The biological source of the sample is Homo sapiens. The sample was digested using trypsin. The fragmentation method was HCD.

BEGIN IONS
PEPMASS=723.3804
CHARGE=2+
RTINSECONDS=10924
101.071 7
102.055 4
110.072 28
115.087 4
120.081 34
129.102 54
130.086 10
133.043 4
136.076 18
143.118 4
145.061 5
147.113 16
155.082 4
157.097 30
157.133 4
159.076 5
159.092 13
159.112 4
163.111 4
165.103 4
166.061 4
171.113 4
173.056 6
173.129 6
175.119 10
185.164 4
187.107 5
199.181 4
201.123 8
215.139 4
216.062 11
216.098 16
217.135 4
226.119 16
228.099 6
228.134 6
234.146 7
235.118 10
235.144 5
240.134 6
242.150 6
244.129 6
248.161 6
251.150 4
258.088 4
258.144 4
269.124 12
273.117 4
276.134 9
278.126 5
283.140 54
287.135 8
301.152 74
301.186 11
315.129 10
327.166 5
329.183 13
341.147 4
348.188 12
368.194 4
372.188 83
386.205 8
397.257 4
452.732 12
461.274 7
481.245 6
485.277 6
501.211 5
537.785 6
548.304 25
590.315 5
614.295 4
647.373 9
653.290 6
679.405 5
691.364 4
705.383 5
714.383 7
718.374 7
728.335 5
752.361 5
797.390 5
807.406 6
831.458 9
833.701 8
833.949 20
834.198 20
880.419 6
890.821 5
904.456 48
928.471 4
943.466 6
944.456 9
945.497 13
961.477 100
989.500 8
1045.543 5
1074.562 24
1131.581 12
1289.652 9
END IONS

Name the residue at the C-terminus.
Lysine (K)

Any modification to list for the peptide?
Yes, the peptide carries carbamylation on the N-terminus and carbamidomethylation on C8.

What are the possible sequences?
(carb)-ISGAIGPC(cam)VSLNSK (firm, 99%)

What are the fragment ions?
129.102 is a1 | 130.086 is y1-NH3 | 133.043 is Imm-C(cam) | 143.118 is internal IG-CO | 145.061 is internal SG | 147.113 is y1 | 155.082 is internal GP | 157.097 is b1 | 159.112 is internal VS-CO | 171.113 is internal IG | 173.129 is internal SL-CO | 187.107 is internal VS | 201.123 is internal SL | 216.098 is internal SGA | 226.119 is b2-H2O | 228.134 is internal LN | 234.146 is y2 | 242.150 is internal GAI | 244.129 is b2 | 283.140 is b3-H2O | 301.152 is b3 | 329.183 is internal SGAI | 348.188 is y3 | 372.188 is b4 | 452.732 is y8++ | 461.274 is y4 | 481.245 is y9++ | 485.277 is b5 | 537.785 is y10++ | 548.304 is y5 | 647.373 is y6 | 807.406 is y7 | 904.456 is y8 | 943.466 is y9-H2O | 944.456 is y9-NH3 | 961.477 is y9 | 1074.562 is y10 | 1289.652 is y13

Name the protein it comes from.
Protein transport protein Sec23A (SEC23A, Q15436), residues 416 to 429.

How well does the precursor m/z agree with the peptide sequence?
The calculated m/z equals 723.3745; accordingly, the error equals +8.2 ppm.

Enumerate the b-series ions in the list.
b1, b2, b3, b4 and b5.